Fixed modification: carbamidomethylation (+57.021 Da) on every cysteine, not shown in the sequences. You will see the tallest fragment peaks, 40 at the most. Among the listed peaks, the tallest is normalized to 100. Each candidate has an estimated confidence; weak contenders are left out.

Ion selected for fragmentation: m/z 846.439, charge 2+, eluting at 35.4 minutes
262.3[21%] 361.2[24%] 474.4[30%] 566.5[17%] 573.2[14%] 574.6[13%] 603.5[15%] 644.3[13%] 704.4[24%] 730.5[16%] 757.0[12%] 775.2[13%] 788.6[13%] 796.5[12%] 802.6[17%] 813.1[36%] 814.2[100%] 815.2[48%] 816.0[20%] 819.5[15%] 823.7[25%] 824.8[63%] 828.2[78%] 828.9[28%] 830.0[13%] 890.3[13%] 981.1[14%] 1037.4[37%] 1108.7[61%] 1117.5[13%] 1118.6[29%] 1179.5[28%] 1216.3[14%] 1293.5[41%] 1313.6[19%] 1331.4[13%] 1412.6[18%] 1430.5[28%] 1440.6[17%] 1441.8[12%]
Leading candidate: TLALNAAM[Oxidation]DATELVSR
Estimated confidence: confident
Not ruled out: none close
Theoretical neutral mass: 1690.8560 Da
Share of listed intensity explained: 40%
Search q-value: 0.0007
Protein match: T-complex protein 1 subunit alpha (Tb11.01.8510, Q381B0)
Residues: 408-423
Neutral mass: 1690.863 Da
Order taken from the database: T1-L4, S15-R16
Matched peaks: 262.3 y(2), 361.2 y(3), 474.4 y(4), 603.5 y(5), 704.4 y(6), 730.5 y(14)-H2O 2+, 775.2 y(7), 802.6 b(8), 890.3 y(8), 1037.4 y(9), 1108.7 y(10), 1179.5 y(11), 1293.5 y(12), 1313.6 b(13)-H2O, 1331.4 b(13), 1412.6 b(14)-H2O, 1430.5 b(14)

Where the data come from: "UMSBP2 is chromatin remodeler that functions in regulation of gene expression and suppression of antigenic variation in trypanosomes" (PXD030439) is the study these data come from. Sample source (organism): Trypanosoma brucei. Conditions of this sample: material: cell lysate; treatment: affinity pull-down with TbUMSBP2 bait; extract: high-salt eluate, SDS-PAGE gel band, tryptic digest. Peptides were produced with trypsin as the protease. Instrument = LTQ Orbitrap; fragmentation = CID. Fragments were measured at unit resolution, so match them within 0.5 m/z.